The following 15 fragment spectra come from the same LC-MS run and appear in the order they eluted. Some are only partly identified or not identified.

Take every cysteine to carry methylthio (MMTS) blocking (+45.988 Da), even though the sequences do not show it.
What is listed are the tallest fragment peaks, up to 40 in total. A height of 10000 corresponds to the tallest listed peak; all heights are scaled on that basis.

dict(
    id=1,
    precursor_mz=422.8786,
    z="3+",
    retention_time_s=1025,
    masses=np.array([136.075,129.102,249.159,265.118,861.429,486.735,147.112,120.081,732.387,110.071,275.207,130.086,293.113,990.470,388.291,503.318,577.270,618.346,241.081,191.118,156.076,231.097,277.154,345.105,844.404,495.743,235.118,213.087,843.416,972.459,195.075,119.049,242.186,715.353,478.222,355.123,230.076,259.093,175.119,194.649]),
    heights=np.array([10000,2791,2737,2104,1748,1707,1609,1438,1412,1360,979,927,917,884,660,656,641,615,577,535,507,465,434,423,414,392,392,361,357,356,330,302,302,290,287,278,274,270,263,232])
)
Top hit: LYEENDDLKK [99%]
Assignments: {"129.10": "y(1)-H2O", "130.09": "y(1)-NH3", "136.08": "imm. Y", "147.11": "y(1)", "194.65": "y(3)^2", "230.08": "internal-ND", "231.10": "internal-EE-CO", "241.08": "internal-EE-H2O", "242.19": "internal-LK", "249.16": "a(2)", "259.09": "internal-EE", "265.12": "internal-YE-CO", "275.21": "y(2)", "277.15": "b(2)", "293.11": "internal-YE", "345.11": "internal-NDD", "388.29": "y(3)", "486.74": "y(8)-H2O^2", "495.74": "y(8)^2", "503.32": "y(4)", "577.27": "y(9)^2", "618.35": "y(5)", "732.39": "y(6)", "843.42": "y(7)-H2O", "844.40": "y(7)-NH3", "861.43": "y(7)", "972.46": "y(8)-H2O", "990.47": "y(8)"}

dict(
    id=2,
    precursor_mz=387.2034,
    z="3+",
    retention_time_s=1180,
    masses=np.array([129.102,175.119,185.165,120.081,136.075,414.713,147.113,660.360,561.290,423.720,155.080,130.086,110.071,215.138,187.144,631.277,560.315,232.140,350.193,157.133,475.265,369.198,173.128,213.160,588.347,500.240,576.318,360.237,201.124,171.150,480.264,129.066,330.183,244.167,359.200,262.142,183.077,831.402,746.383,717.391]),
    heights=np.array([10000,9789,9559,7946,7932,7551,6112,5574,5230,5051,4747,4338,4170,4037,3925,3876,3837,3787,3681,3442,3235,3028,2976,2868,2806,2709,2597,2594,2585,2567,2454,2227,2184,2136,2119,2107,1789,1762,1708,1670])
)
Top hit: EALEELDKGR [99%]
Assignments: {"175.12": "y(1)", "183.08": "b(2)-H2O", "232.14": "y(2)", "350.19": "y(6)-H2O^2", "359.20": "y(6)^2", "360.24": "y(3)", "414.71": "y(7)-H2O^2", "423.72": "y(7)^2", "475.27": "y(4)", "480.26": "y(8)^2", "588.35": "y(5)", "717.39": "y(6)"}

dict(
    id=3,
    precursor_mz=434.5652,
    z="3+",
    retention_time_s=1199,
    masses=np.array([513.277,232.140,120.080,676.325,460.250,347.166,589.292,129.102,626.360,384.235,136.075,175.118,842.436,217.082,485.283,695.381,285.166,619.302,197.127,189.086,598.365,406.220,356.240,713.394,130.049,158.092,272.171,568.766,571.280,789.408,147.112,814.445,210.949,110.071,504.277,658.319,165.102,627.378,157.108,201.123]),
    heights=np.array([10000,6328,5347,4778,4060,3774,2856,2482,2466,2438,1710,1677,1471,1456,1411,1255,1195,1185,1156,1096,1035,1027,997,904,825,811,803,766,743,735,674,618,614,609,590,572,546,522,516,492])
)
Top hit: RQVEISEIDGR [99%]
Assignments: {"157.11": "y(1)-H2O", "158.09": "y(1)-NH3", "175.12": "y(1)", "189.09": "internal-SE-CO", "201.12": "internal-IS", "217.08": "internal-SE", "232.14": "y(2)", "285.17": "b(2)", "347.17": "y(3)", "356.24": "a(3)", "384.24": "b(3)", "460.25": "y(4)", "485.28": "a(4)", "513.28": "b(4)", "571.28": "y(5)-H2O", "589.29": "y(5)", "598.37": "a(5)", "626.36": "b(5)", "658.32": "y(6)-H2O", "676.33": "y(6)", "695.38": "b(6)-H2O", "713.39": "b(6)", "789.41": "y(7)", "814.45": "a(7)", "842.44": "b(7)"}

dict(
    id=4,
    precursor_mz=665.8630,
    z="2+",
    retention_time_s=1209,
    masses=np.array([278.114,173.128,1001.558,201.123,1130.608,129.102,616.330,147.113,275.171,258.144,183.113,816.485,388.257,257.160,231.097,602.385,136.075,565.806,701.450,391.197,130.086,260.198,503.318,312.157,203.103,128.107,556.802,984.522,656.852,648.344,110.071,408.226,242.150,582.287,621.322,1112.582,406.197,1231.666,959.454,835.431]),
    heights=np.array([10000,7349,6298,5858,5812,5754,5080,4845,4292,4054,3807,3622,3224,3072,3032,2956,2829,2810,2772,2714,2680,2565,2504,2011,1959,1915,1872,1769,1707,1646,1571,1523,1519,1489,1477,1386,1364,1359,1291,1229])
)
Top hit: VTEGQDVVDKIK [99%]
Assignments: {"129.10": "y(1)-H2O", "130.09": "y(1)-NH3", "147.11": "y(1)", "173.13": "a(2)", "183.11": "b(2)-H2O", "201.12": "b(2)", "203.10": "internal-TE-CO", "231.10": "internal-TE", "260.20": "y(2)", "312.16": "b(3)-H2O", "503.32": "y(4)", "556.80": "y(10)-H2O^2", "565.81": "y(10)^2", "602.39": "y(5)", "616.33": "y(11)^2", "656.85": "p-H2O^2", "701.45": "y(6)", "816.49": "y(7)", "984.52": "y(9)-NH3", "1001.56": "y(9)", "1112.58": "y(10)-H2O", "1130.61": "y(10)", "1231.67": "y(11)"}

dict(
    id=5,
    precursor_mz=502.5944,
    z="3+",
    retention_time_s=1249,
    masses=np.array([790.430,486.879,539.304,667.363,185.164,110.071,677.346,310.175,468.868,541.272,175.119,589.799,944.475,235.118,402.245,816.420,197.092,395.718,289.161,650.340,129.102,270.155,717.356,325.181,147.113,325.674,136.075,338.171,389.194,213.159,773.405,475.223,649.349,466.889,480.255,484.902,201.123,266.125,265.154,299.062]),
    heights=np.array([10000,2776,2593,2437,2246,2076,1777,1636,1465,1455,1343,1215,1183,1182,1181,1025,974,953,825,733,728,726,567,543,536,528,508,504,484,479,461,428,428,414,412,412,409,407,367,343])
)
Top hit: LVDPHQVEINGER [99%]
Assignments: {"110.07": "imm. H", "175.12": "y(1)", "185.16": "a(2)", "213.16": "b(2)", "310.18": "b(3)-H2O", "475.22": "y(4)", "541.27": "y(9)^2", "589.80": "y(10)^2", "717.36": "y(6)", "816.42": "y(7)", "944.48": "y(8)"}

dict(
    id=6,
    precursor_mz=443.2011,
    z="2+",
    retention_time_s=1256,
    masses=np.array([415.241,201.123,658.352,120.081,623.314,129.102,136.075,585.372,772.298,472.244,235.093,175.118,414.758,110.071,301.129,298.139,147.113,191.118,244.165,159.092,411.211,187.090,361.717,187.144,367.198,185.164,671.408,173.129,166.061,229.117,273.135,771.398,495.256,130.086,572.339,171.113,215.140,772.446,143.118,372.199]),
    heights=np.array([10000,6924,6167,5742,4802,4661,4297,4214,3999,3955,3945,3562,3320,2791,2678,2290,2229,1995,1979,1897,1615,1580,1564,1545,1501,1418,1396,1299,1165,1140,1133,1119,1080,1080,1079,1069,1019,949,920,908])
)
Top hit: LCGAGAGYK [99%]
Assignments: {"129.10": "y(1)-H2O", "130.09": "y(1)-NH3", "136.08": "imm. Y", "147.11": "y(1)", "235.09": "a(2)", "367.20": "y(3)", "495.26": "y(5)", "623.31": "y(7)"}

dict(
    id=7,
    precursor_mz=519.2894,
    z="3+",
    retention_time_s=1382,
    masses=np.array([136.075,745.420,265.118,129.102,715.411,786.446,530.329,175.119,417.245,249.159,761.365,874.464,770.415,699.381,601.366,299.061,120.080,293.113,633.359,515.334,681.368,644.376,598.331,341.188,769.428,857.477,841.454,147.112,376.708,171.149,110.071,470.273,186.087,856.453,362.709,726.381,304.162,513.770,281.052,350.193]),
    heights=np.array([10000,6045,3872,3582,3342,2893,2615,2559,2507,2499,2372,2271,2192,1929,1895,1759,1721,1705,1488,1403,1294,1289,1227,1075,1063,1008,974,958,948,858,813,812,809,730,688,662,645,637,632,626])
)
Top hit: LRAEQTAANALLER [99%]
Assignments: {"175.12": "y(1)", "304.16": "y(2)", "341.19": "b(6)-H2O^2", "350.19": "b(6)^2", "376.71": "b(7)-H2O^2", "417.25": "y(3)", "470.27": "b(4)", "513.77": "b(10)^2", "530.33": "y(4)", "598.33": "b(5)", "601.37": "y(5)", "681.37": "b(6)-H2O", "699.38": "b(6)", "715.41": "y(6)", "770.42": "b(7)", "786.45": "y(7)", "841.45": "b(8)", "857.48": "y(8)"}
Likely co-fragmented peptide: YETELNLR, 2+, precursor 519.27. Ions: b(2) 293.11, y(4) 515.33, y(5) 644.38, y(6) 745.42, y(7) 874.46

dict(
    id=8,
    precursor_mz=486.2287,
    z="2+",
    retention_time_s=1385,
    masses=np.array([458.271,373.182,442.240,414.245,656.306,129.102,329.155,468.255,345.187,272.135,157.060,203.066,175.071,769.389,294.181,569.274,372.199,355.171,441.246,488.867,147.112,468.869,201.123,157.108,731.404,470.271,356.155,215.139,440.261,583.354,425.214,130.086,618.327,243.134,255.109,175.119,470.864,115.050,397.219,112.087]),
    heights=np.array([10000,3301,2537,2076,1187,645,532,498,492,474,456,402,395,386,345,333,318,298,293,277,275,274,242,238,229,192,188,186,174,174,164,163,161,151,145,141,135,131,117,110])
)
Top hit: SDISGSMFK [90%]
Assignments: {"129.10": "y(1)-H2O", "130.09": "y(1)-NH3", "147.11": "y(1)", "175.07": "a(2)", "203.07": "b(2)", "294.18": "y(2)", "569.27": "y(5)", "656.31": "y(6)", "769.39": "y(7)"}

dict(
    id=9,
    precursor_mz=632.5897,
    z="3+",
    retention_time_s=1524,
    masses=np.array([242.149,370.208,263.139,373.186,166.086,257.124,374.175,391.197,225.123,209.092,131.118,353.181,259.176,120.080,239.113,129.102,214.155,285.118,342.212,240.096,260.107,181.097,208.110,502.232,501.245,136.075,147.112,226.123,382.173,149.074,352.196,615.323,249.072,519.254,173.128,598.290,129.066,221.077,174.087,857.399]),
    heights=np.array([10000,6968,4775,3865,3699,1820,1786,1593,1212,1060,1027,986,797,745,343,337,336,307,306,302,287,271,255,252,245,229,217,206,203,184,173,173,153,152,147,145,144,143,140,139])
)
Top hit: MQVCVLGDQQHCDEAK [60%]
Assignments: {"129.10": "y(1)-H2O", "147.11": "y(1)", "260.11": "b(2)"}

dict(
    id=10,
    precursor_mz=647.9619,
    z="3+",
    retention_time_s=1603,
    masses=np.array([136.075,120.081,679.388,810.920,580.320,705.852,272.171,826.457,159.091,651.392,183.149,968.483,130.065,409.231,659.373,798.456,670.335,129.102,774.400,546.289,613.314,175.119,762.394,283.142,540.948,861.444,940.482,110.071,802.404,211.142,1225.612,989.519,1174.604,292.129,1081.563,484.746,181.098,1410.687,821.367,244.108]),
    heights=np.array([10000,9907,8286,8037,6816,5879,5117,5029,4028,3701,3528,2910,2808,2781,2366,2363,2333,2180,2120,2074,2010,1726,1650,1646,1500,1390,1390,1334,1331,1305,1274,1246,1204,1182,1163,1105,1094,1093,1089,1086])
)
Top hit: NSVSGTYGYFKEEALCK [60%]
Assignments: {"120.08": "imm. F", "129.10": "y(1)-H2O", "136.08": "imm. Y", "283.14": "b(3)-H2O", "821.37": "y(14)^2"}

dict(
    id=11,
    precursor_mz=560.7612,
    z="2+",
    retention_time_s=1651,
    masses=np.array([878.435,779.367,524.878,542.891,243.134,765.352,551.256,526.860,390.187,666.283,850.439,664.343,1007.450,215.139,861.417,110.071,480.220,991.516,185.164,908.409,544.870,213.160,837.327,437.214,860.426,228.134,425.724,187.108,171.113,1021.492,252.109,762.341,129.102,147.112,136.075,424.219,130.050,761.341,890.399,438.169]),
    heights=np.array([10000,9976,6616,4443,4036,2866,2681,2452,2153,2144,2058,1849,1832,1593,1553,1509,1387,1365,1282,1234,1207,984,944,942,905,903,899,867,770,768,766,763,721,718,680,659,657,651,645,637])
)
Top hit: IGLCAYSGYK [90%]
Assignments: {"129.10": "y(1)-H2O", "136.08": "imm. Y", "147.11": "y(1)", "171.11": "b(2)", "837.33": "y(7)", "1007.45": "y(9)"}

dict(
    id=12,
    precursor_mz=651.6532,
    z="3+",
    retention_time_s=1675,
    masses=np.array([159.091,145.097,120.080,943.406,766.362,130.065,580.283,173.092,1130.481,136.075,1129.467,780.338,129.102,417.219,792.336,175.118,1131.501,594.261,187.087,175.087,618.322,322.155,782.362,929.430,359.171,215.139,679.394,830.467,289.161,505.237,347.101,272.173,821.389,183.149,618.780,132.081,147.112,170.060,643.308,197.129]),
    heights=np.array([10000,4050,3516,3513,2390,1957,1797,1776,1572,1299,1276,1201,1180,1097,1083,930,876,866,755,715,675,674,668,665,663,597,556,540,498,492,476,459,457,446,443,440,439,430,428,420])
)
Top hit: FDQDCGIGIKPVSLEGTK [60%]
Assignments: {"120.08": "imm. F", "129.10": "y(1)-H2O", "147.11": "y(1)", "830.47": "y(8)"}

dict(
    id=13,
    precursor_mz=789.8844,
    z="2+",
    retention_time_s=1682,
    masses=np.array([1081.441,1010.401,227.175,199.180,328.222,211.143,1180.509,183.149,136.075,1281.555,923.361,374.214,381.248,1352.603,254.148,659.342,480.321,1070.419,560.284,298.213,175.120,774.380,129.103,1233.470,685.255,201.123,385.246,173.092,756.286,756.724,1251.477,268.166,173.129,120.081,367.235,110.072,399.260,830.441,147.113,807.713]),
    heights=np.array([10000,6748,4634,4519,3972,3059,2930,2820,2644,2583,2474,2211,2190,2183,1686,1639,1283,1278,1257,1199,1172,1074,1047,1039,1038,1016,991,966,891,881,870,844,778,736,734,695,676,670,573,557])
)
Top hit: LLATVASCDAVDAQR [99%]
Assignments: {"173.09": "internal-AT", "173.13": "internal-TV-CO", "175.12": "y(1)", "199.18": "a(2)", "201.12": "internal-TV", "227.18": "b(2)", "298.21": "b(3)", "374.21": "y(3)", "381.25": "b(4)-H2O", "385.25": "internal-LATV", "399.26": "b(4)", "480.32": "b(5)-H2O", "659.34": "y(6)", "774.38": "y(7)", "923.36": "y(8)", "1010.40": "y(9)", "1081.44": "y(10)", "1180.51": "y(11)", "1281.56": "y(12)", "1352.60": "y(13)"}

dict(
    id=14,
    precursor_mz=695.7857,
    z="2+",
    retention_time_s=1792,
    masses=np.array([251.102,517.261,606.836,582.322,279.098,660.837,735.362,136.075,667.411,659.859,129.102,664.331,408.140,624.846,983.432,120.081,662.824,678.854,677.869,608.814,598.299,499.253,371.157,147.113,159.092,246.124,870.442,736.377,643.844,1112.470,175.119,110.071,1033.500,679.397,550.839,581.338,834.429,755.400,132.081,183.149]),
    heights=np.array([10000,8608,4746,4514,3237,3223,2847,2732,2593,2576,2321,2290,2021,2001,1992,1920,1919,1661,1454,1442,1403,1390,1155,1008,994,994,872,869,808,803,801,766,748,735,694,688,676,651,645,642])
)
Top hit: DYECVAFPGTDK [99%]
Assignments: {"120.08": "imm. F", "129.10": "y(1)-H2O", "136.08": "imm. Y", "147.11": "y(1)", "251.10": "a(2)", "279.10": "b(2)", "371.16": "internal-PGTD", "408.14": "b(3)", "499.25": "y(5)-H2O", "517.26": "y(5)", "664.33": "y(6)", "735.36": "y(7)", "834.43": "y(8)", "983.43": "y(9)", "1112.47": "y(10)"}

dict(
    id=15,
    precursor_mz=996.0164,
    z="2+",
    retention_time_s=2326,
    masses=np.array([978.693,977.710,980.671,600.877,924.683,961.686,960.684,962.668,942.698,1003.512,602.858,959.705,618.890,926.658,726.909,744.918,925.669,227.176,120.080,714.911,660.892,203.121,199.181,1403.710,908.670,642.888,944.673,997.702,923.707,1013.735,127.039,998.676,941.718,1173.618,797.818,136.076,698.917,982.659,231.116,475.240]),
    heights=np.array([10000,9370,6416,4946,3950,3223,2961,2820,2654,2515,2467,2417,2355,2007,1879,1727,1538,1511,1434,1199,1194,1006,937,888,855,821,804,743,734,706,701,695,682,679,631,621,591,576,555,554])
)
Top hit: LIVCITEGIPTLDMLDAK [90%]
Assignments: {"199.18": "a(2)", "227.18": "b(2)", "475.24": "b(4)", "1003.51": "y(9)", "1173.62": "y(11)", "1403.71": "y(13)"}

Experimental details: The sample was digested using trypsin. Mass spectrometer Orbitrap Exploris 480, fragmentation HCD.